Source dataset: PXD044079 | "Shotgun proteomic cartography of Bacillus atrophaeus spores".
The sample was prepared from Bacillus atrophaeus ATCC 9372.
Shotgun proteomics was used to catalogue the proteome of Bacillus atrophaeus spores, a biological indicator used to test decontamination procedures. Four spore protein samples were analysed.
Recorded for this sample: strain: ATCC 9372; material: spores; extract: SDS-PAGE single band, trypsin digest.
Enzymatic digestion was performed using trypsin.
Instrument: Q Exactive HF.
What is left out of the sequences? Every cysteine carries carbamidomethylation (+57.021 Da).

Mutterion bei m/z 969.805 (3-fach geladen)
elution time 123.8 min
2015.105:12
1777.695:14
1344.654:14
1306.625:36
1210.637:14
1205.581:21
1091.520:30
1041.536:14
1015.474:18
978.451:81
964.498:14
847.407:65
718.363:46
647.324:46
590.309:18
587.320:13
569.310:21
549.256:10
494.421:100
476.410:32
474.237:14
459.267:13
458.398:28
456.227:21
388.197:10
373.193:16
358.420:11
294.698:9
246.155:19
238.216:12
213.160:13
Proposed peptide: IVCTIGPASESIEMLTNLMEAGMNVAR, 99%
Elemental formula: C121H207N33O41S4 | Share of listed intensity explained: 60% | Backbone bonds with an ion: 14 of 26 | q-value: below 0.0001 | Protein match: Pyruvate kinase (BATR1942_12375, A0ABM5M011) | Location: 6-32 | Taxon: Bacillus atrophaeus | Measured neutral mass: 2906.393 Da
Matched peaks:
978.45 → y9
847.41 → y8
647.32 → y6
718.36 → y7
1306.63 → y12
1091.52 → y10
456.23 → b4-18
569.31 → b5-18
1205.58 → y11
246.16 → y2
590.31 → y5
373.19 → b3
474.24 → b4
459.27 → y4
213.16 → b2
587.32 → b5